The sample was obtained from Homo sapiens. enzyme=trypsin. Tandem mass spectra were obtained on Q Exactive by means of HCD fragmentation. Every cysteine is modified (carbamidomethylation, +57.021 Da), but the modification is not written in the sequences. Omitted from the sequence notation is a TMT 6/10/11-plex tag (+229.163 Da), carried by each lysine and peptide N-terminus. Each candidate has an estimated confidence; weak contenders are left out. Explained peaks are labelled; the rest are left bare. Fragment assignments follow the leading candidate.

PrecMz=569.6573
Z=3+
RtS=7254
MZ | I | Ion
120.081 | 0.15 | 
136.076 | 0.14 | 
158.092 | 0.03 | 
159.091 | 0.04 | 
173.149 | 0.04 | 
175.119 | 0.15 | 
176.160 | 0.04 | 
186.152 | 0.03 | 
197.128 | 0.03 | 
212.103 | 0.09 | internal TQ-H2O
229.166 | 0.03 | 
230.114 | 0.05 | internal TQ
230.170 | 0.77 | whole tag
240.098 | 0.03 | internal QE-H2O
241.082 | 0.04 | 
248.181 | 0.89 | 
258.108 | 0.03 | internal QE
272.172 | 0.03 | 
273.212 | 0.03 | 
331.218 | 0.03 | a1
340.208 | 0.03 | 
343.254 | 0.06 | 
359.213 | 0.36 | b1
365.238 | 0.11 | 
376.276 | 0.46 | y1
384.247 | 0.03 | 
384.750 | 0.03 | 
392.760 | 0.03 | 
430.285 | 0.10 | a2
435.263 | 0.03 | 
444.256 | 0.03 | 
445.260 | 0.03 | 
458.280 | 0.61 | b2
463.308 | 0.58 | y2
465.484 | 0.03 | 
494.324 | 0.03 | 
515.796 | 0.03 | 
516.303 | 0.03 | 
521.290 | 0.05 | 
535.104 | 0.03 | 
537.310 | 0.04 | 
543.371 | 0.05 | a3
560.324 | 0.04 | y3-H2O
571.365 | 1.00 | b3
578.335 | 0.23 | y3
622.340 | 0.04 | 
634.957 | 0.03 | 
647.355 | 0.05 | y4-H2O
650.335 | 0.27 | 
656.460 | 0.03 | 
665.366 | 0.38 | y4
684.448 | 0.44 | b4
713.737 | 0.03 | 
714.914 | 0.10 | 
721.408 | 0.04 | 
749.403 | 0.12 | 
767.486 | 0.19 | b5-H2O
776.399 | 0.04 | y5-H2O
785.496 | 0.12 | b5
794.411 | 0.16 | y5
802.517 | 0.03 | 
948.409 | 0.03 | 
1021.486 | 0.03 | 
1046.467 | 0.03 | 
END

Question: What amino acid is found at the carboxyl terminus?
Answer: Residue: lysine (K).

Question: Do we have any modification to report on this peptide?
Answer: No modification to report.

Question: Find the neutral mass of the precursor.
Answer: It is 1705.950 Da, since (m/z − 1.00728) × 3 gives that value.

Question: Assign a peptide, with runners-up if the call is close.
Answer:
#1 EVILTQESDSK [firm]

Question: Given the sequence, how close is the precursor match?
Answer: By calculation the m/z is 569.6574, which means an error of -0.2 ppm.